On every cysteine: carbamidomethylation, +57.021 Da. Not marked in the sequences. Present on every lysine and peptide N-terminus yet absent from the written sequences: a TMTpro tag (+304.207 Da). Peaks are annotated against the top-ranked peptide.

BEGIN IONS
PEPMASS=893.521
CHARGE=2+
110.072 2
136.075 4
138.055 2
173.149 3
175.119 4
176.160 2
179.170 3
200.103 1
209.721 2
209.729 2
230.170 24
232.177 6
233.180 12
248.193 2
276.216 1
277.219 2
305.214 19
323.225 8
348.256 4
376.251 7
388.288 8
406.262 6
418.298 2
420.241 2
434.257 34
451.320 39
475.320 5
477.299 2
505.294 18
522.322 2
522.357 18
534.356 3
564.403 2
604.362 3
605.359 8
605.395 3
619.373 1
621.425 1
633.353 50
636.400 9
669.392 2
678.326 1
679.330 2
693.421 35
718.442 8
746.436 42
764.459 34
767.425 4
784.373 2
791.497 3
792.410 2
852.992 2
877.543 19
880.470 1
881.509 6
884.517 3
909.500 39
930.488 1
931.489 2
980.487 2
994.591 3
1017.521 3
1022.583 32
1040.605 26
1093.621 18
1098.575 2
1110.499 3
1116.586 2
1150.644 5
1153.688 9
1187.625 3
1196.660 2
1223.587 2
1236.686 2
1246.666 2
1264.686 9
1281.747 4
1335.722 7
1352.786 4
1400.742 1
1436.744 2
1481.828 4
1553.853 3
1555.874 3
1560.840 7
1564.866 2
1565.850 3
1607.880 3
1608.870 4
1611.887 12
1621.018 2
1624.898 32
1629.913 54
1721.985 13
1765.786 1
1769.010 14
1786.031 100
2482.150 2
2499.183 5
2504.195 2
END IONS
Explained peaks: 451.32 y1+, 522.36 y2+, 636.40 y3+, 693.42 y4+, 764.46 y5+, 877.54 y6+, 1040.61 y7+, 1153.69 y8+, 1281.75 y9+, 1352.79 y10+, 434.26 b1+, 505.29 b2+, 633.35 b3+, 746.44 b4+, 909.50 b5+, 1022.58 b6+, 1093.62 b7+, 1150.64 b8+, 1264.69 b9+, 1335.72 b10+, 619.37 y3-NH3+, 1246.67 b9-H2O+, 406.26 a1+, 477.30 a2+, 605.36 a3+, 718.44 a4+, 881.51 a5+, 994.59 a6+, 1236.69 a9+, 884.52 prec-H2O++, 1786.03 prec+, 200.10 internal AQ, 136.08 immonium Y, 305.21 cleaved tag
Top candidate: EAQIYLAGNAK [0.99]
Share of listed intensity explained: 66% | Bond coverage: 10 of 10 | From protein: NADPH-dependent diflavin oxidoreductase 1 (NDOR1, A0A9F5ILT5) | Protein's organism: Python bivittatus

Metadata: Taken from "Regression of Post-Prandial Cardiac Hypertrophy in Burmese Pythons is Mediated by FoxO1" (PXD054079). Taxonomy: Python bivittatus. Sample details: material: heart ventricle tissue; mixed: pooled feeding timepoints (TMT multiplex). The protein sample was treated with trypsin for digestion. Mass spectrometer: Q Exactive HF-X. Multiply charged fragments may be listed at their singly charged m/z, since the data were charge-deconvoluted.